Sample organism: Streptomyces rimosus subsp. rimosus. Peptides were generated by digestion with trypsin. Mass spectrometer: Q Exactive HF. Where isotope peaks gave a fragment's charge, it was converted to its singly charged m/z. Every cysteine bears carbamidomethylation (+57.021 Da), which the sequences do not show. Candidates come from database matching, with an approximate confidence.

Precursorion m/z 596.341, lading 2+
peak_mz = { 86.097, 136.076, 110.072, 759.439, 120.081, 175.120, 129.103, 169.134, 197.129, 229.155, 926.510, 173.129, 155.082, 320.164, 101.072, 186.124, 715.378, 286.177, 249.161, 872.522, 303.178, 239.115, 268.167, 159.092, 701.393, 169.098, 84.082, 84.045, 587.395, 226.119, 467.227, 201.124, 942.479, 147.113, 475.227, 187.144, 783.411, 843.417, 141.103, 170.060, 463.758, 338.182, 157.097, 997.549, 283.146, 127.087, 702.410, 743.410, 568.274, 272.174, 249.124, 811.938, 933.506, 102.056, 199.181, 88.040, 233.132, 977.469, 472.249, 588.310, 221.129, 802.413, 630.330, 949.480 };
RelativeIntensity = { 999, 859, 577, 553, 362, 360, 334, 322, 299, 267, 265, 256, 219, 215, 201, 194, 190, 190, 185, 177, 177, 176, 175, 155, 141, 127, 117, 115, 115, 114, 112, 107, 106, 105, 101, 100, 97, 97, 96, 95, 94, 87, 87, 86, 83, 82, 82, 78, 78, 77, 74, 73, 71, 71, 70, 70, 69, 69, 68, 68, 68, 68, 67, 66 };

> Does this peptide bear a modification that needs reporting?
No modification to report.

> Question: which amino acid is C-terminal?
Arginine, i.e. R.

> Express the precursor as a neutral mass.
1190.667 Da, from (m/z − 1.00728) × 2.

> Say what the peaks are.
175.120 (y1) | 587.395 (y5) | 702.410 (y6) | 759.439 (y7) | 872.522 (y8) | 157.097 (b2) | 320.164 (b3) | 129.103 (a2) | 86.097 (imm. L/I) | 88.040 (imm. D) | 136.076 (imm. Y)

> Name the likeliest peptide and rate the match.
GVYIGDTVVLR
Match probability: 99%

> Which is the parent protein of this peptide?
DNA ligase (ligA, A0ABY3YZN0), residues 385 to 395.

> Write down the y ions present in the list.
y1, y5, y6, y7 and y8.

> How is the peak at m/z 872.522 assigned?
Ion: y8. m/z: 872.522. Corresponds to the last 8 residues (IGDTVVLR), charge 1+.

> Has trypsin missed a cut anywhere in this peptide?
Missed sites: 0.